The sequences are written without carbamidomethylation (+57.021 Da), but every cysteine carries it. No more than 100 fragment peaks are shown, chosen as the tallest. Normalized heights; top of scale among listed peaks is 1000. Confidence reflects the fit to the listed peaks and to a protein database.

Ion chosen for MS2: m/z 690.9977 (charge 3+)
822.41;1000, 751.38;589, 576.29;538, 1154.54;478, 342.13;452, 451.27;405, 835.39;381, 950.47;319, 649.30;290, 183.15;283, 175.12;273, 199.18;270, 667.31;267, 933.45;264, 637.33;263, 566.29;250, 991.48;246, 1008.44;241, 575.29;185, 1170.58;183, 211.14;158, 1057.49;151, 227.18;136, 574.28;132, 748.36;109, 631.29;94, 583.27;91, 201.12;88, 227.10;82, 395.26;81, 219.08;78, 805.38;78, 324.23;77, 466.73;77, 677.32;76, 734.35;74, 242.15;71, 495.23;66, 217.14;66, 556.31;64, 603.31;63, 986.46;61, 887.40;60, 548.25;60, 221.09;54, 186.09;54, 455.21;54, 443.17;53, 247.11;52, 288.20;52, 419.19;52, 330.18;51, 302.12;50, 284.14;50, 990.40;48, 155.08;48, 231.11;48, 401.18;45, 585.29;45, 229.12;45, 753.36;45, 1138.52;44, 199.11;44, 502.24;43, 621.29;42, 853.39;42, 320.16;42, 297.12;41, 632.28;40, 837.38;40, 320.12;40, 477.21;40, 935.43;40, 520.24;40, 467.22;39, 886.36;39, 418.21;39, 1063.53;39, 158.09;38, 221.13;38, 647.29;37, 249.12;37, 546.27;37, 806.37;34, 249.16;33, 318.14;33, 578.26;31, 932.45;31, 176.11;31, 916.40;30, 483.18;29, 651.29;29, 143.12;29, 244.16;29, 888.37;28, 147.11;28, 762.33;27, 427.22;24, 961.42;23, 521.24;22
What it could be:
#1 FTVM(+15.99)ATPEDLQANADYIR, probability 99%
Elemental formula: C90H139N23O31S
Monoisotopic mass: 2069.9728 Da
Precursor error: -0.7 ppm
Explained intensity: 52%
Cleavages seen: 13 of 17
Source protein: Biotin carboxylase (SMACR_09567, A0A8S8ZG96)
Protein positions: 87-104
Taxon: Sordaria macrospora
Order not fixed by the main ion series: F1-T2, V3-M4, P7-D9
Assignments: 158.09 y1-17 | 175.12 y1 | 186.09 internal AN | 201.12 internal TV | 219.08 internal M(+15.99)A | 221.13 a2 | 227.10 internal PE | 231.11 b2-18 | 242.15 internal LQ | 247.11 internal VM(+15.99) | 249.12 b2 | 288.20 y2 | 330.18 b3-18 | 342.13 internal PED | 451.27 y3 | 455.21 internal PEDL | 466.73 y8-18^2 | 467.22 y8-17^2 | 495.23 b4 | 548.25 b5-18 | 566.29 y4 | 583.27 internal PEDLQ | 603.31 b6-64 | 637.33 y5 | 649.30 b6-18 | 667.31 b6 | 734.35 y6-17 | 751.38 y6 | 753.36 y13^2 | 805.38 y7-17 | 822.41 y7 | 853.39 y15-18^2 | 933.45 y8-17 | 950.47 y8 | 1008.44 b9

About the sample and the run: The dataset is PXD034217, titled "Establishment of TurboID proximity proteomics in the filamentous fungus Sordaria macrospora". Sample source (organism): Sordaria macrospora. The sample: material: mycelium; medium: Sordaria Westergaard's medium with 50 nM biotin and 40 mg/L arginine; time: 4 days growth; treatment: biotin boost 10 µM, 30 min; extract: biotin affinity purification (Strep-Tactin). Digested with trypsin. Acquired on Q Exactive HF. The peak lists were processed by MaxQuant, which moves fragments of known charge to their 1+ m/z.